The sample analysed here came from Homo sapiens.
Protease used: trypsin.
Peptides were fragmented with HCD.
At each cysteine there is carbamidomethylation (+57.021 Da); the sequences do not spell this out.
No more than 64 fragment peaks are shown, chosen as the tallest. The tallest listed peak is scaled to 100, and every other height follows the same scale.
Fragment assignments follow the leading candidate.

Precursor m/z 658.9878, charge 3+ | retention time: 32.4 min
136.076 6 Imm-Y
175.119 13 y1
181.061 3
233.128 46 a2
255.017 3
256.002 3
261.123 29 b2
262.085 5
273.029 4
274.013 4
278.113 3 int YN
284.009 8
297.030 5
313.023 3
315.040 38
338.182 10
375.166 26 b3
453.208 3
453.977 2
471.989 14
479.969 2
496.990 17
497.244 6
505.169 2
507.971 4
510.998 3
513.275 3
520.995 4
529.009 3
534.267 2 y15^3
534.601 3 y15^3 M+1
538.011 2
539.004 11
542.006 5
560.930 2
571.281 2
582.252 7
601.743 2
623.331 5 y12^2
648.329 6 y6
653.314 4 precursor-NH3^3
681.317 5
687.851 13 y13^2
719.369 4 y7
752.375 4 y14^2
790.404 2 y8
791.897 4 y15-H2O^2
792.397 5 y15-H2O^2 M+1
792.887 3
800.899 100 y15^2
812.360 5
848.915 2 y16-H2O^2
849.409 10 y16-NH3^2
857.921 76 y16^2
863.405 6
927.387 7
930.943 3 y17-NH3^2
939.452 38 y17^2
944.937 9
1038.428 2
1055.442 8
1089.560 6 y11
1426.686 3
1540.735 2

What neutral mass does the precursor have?
(m/z − 1.00728) × 3 = 1973.942 Da.

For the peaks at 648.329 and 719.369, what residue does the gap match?
The gap amounts to 71.040; the matching residue is alanine (A) at residue mass 71.037.

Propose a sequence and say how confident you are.
PYNPEERPTTAAGTSLDR
Estimated confidence: very high